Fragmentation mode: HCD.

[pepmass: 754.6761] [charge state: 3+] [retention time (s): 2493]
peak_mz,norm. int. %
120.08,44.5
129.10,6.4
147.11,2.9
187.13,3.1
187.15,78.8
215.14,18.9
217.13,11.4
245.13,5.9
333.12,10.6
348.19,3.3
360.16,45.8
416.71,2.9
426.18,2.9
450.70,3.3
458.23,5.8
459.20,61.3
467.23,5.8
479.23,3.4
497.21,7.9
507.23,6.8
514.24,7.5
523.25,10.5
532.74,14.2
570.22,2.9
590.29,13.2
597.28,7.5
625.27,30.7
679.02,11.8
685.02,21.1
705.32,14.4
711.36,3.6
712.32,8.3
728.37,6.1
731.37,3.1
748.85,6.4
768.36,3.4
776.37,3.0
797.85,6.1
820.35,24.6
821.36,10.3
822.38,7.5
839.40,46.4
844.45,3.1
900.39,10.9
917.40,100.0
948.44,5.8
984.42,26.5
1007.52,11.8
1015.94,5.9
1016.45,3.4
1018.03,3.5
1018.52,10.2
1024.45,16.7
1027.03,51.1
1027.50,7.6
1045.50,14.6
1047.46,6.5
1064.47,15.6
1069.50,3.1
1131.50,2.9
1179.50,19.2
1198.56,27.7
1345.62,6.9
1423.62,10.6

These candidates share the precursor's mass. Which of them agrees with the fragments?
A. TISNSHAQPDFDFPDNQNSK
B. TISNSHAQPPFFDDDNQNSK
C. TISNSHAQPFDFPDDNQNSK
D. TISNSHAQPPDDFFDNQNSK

C, sequence TISNSHAQPFDFPDDNQNSK. The number of matched b and y ions is 13 for A, 11 for B, 17 for C and 10 for D.

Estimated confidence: almost certain
Assigned peaks: y8 (917.40), a2 (187.15), y8(2+) (459.20), b8 (839.40), int. PFD (360.16), imm F (120.08), b11 (1198.56), y7 (820.35), y10 (1179.50), b2 (215.14), y18(2+) (1024.45), y9 (1064.47), y6 (705.32), y9(2+) (532.74), y5 (590.29), int. PF-28 (217.13), y12 (1423.62), y12(2+) (712.32), b8-17 (822.38), b12 (1345.62), int. PFDF (507.23), y1-18 (129.10), int. PF (245.13), y18-17(2+) (1015.94), y3 (348.19), y8-17(2+) (450.70), int. SNSH (426.18), int. PDDNQ (570.22), y1 (147.11)